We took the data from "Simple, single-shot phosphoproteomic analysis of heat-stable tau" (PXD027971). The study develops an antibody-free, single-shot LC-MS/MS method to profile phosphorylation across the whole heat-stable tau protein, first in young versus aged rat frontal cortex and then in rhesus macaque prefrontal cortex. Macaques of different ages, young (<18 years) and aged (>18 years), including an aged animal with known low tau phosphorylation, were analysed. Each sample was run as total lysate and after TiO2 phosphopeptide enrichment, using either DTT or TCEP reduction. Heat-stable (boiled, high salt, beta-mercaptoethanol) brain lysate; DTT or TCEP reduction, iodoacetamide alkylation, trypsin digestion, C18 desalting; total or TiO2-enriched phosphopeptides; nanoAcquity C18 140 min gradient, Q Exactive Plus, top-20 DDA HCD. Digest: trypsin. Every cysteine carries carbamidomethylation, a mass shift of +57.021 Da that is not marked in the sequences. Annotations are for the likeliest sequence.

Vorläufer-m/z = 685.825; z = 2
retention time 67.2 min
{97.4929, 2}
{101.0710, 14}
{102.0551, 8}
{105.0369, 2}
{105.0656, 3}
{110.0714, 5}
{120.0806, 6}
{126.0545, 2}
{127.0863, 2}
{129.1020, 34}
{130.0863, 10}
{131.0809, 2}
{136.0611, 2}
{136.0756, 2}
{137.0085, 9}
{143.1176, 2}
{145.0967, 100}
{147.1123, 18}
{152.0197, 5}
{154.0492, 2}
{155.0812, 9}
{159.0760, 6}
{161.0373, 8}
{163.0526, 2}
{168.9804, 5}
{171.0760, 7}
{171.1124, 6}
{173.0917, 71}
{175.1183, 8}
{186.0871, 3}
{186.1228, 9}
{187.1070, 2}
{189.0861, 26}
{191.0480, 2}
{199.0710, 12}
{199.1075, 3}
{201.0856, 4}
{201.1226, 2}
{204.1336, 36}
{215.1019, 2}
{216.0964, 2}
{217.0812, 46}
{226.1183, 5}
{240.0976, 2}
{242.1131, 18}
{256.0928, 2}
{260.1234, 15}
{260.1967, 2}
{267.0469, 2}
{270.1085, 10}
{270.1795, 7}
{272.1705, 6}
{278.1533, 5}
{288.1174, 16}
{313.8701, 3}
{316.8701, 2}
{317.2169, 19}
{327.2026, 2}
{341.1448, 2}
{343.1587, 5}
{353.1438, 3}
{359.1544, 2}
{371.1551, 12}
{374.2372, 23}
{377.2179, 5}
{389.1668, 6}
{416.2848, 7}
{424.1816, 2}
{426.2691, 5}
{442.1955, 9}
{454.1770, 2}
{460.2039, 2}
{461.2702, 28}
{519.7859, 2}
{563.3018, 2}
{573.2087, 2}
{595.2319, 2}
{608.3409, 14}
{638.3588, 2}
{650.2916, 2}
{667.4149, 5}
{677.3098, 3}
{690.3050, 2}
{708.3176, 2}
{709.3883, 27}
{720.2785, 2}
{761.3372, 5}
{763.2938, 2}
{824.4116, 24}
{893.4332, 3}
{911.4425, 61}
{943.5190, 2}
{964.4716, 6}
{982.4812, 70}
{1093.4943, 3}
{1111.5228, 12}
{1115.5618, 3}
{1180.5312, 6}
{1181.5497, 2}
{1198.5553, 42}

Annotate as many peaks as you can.
y1+	147.1123
y2+	204.1336
y3+	317.2169
y4+	374.2372
y5+	461.2702
y6+	608.3409
y7+	709.3883
y8+	824.4116
y9+	911.4425
y10+	982.4812
y11+	1111.5228
y12+	1198.5553
b2+	173.0917
b3+	260.1234
b4+	389.1668
b5+	460.2039
y1-H2O+	129.1020
y1-NH3+	130.0863
y2-H2O+	186.1228
y2-NH3+	187.1070
y9-H2O+	893.4332
y10-H2O+	964.4716
b2-H2O+	155.0812
b3-H2O+	242.1131
b4-H2O+	371.1551
b5-H2O+	442.1955
a2+	145.0967
parent-NH3++	677.3098
internal AS-CO	131.0809
internal GI-CO	143.1176
internal AS	159.0760
internal GI	171.1124
internal SQ(+0.98)-CO	189.0861
internal SQ(+0.98)-H2O	199.0710
internal Q(+0.98)A	201.0856
internal SQ(+0.98)	217.0812
internal ASQ(+0.98)-H2O	270.1085
internal ASQ(+0.98)	288.1174
internal ASQ(+0.98)A	359.1544
imm(F)	120.0806

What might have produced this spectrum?
1) TASQ(+0.98)ASDTFSGIGK - 0.99

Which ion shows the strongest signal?
Ion a2+ is the peak at m/z 145.0967: the first 2 residues (TA), charge 1+, minus CO.

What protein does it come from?
Adipose specific 2 (C10orf116, F7H4Y0, Macaca mulatta), residues 57 to 70; number of other genes with the same peptide: 1.

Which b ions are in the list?
b2, b3, b4 and b5.